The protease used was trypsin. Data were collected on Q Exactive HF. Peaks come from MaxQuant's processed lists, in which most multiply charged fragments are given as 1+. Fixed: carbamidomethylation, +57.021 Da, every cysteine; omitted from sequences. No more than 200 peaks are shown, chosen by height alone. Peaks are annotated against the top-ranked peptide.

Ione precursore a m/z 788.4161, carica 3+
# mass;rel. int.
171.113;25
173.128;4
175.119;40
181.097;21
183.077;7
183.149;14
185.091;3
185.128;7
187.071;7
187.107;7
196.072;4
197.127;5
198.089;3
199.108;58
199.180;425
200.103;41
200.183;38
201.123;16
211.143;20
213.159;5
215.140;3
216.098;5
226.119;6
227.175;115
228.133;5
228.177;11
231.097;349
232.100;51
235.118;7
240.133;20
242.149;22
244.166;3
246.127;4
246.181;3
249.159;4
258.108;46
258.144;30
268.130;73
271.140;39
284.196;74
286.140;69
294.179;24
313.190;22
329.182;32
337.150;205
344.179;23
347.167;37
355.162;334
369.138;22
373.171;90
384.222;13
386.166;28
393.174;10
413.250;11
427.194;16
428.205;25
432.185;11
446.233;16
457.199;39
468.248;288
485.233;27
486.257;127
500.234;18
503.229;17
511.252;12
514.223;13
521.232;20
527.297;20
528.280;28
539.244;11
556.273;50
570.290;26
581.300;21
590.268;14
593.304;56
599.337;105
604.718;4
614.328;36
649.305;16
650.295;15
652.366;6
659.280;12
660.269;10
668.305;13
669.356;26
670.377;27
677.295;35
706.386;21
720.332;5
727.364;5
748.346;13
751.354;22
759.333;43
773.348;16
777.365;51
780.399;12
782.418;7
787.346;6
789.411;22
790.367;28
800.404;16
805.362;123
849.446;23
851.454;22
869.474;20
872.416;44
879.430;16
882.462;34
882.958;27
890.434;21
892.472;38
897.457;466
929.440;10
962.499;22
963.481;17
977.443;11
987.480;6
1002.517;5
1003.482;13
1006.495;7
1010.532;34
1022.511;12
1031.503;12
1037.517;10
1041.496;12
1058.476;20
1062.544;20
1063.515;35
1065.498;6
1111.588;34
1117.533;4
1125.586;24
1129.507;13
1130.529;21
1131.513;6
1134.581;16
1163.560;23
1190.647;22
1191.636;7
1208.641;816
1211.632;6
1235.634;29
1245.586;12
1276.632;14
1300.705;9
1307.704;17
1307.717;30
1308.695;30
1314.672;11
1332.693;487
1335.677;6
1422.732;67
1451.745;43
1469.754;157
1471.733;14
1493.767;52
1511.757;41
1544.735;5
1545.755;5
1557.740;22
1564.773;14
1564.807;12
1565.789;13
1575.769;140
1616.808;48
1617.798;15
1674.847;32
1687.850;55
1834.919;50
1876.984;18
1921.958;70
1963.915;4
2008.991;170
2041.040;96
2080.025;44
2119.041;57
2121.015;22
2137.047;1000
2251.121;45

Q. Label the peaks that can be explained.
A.
| m/z | ion |
|---|---|
| 175.119 | y1 |
| 347.167 | y3 |
| 446.233 | y4 |
| 593.304 | y5 |
| 706.386 | y6 |
| 892.472 | y7 |
| 1235.634 | y10 |
| 1332.693 | y11 |
| 1469.754 | y12 |
| 1616.808 | y13 |
| 1687.850 | y14 |
| 1834.919 | y15 |
| 1921.958 | y16 |
| 2008.991 | y17 |
| 2080.025 | y18 |
| 2137.047 | y19 |
| 227.175 | b2 |
| 284.196 | b3 |
| 1314.672 | y11-H2O |
| 1451.745 | y12-H2O |
| 800.404 | y13-NH3++ |
| 1031.503 | y18-H2O++ |
| 2119.041 | y19-H2O |
| 199.180 | a2 |
| 216.098 | int GAS |
| 242.149 | int IGA |
| 329.182 | int IGAS |
| 344.179 | int TLE |
| 393.174 | int ASSF |
| 200.183 | a2 isotope |
| 228.177 | b2 isotope |
| 1617.798 | y13 isotope |

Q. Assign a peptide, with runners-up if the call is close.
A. LIGASSFAFHPTLEWIFVGDR (prob. 90%)